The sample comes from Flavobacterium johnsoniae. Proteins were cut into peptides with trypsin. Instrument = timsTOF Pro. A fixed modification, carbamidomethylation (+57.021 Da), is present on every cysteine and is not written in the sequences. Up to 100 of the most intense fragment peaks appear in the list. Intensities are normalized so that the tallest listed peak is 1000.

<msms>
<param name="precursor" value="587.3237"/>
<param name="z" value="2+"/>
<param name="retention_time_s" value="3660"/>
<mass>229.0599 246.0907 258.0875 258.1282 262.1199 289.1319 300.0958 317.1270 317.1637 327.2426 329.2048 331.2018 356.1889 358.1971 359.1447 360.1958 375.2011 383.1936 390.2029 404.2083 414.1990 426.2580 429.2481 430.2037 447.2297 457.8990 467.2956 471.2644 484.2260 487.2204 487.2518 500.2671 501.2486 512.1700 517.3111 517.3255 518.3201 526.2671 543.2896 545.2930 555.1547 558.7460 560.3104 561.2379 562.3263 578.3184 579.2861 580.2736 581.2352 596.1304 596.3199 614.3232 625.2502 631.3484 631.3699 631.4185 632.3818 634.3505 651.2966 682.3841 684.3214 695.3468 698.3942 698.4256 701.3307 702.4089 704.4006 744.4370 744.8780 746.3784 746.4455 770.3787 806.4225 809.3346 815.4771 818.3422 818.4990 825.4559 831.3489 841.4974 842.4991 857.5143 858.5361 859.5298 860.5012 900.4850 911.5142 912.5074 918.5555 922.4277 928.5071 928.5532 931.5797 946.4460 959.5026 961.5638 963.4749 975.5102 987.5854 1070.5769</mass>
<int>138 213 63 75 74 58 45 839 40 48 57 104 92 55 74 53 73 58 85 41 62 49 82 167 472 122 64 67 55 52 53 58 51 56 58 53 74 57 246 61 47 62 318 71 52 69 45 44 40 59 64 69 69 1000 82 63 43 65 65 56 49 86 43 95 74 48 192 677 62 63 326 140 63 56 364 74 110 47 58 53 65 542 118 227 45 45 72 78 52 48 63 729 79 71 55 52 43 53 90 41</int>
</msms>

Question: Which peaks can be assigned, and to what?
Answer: 390.2029 y3 +QSR, 447.2297 y4 +G, 560.3104 y5 +L, 631.3484 y6 +A, 744.4370 y7 +I, 857.5143 y8 +L, 928.5532 y9 +A, 246.0907 b2 +NM, 317.1270 b3 +A, 430.2037 b4 +L, 543.2896 b5 +I, 614.3232 b6 +A, 912.5074 b9 +LGQ, 911.5142 y9-NH3, 229.0599 b2-NH3, 300.0958 b3-NH3, 526.2671 b5-NH3, 596.3199 b6-H2O, 289.1319 a3, 578.3184 precursor-H2O 2+, 429.2481 MALI internal

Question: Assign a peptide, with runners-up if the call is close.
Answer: NMALIALGQSR, secure, 99%

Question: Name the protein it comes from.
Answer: 4Fe-4S dicluster domain-containing protein (SAMN05444388_10253, A0A1M5IDH6), residues 49 to 59.